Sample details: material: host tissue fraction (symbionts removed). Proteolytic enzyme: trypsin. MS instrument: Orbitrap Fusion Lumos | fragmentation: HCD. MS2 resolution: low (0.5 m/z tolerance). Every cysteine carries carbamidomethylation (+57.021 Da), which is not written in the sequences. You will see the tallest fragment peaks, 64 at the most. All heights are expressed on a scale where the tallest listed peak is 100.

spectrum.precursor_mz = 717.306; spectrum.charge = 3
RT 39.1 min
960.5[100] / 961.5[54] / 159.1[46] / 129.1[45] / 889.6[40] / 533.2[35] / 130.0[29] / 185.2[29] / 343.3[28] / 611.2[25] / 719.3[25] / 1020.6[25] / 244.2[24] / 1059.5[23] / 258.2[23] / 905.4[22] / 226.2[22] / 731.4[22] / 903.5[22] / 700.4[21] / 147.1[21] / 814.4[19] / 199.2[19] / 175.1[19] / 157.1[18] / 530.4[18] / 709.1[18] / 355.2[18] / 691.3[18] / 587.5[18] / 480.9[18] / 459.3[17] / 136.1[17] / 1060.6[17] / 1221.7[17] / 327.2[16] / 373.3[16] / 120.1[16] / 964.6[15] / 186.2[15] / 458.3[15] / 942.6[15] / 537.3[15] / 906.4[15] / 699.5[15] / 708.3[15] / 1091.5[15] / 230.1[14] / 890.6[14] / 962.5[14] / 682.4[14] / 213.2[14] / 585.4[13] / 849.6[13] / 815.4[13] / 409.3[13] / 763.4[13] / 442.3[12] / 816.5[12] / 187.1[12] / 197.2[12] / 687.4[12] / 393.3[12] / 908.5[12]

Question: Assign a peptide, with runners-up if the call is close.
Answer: VGSEPCCDWVGGDGSGHFVK
Match confidence: 99%

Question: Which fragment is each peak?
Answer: y1+ 147.1, y3+ 393.3, y3++ 197.2, y4+ 530.4, y5+ 587.5, y7+ 731.4, y9+ 903.5, y10+ 960.5, y10++ 480.9, y11+ 1059.5, y16++ 889.6, b2+ 157.1, b3+ 244.2, b4+ 373.3, b8+ 905.4, b9+ 1091.5, b4-H2O+ 355.2, a2+ or y1-H2O+ 129.1, immonium F 120.1, immonium W 159.1, b8+ M+1 906.4, y10+ M+1 961.5, y11+ M+1 1060.6

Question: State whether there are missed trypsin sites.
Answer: No.

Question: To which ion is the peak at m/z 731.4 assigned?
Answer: Ion y7+ is the peak at m/z 731.4: the last 7 residues (GSGHFVK), charge 1+.

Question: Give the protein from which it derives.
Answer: 6-phosphogluconate dehydrogenase, decarboxylating (A0A913XDB8), residues 167 to 186.

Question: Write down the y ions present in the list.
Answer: y1, y3, y4, y5, y7, y9, y10, y11 and y16.